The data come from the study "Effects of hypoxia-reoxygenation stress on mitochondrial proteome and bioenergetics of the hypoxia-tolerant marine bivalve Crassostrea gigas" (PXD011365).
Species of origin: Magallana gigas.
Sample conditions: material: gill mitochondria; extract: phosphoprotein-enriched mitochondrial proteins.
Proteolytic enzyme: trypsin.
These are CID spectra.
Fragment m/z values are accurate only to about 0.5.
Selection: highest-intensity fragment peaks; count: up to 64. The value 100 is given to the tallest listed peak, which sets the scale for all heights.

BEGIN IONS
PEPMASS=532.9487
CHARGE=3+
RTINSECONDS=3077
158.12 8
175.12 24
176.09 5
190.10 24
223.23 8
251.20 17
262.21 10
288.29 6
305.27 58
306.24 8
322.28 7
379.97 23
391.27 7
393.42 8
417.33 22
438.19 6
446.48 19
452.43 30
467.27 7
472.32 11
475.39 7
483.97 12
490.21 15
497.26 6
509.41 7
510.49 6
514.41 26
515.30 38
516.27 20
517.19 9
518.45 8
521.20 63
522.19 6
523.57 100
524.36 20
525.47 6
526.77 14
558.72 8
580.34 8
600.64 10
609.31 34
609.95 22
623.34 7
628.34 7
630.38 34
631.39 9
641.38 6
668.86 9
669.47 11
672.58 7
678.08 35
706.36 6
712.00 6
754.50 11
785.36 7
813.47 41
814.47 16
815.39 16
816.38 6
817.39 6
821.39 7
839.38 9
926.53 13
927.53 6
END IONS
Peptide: (ac)-SLHTAATDKNVLER
Probability: 0.99
Competing matches: -
Molecular formula: C67H113N21O24 | Calculated mass: 1595.8267 Da | Precursor error: -1.5 ppm | Source protein: Glutamine synthetase (CGI_10015426, K1R0H0) | Position in protein: 2-15 | Measured neutral mass: 1595.824 Da | Stretches of unproven order: T7-D8, L12-E13
Peak identities:
mz,ion
158.12,y1-NH3+
175.12,y1+
379.97,y6++
417.33,y3+
452.43,y12+++
490.21,y13+++
514.41,y9-H2O++
516.27,y4+
523.57,y9++
558.72,y10++
609.31,y11++
623.34,b6+
630.38,y5+
631.39,y5+ M+1
668.86,y12-H2O++
678.08,y12++
706.36,b7-H2O+
712.00,b13++
821.39,b8-H2O+
839.38,b8+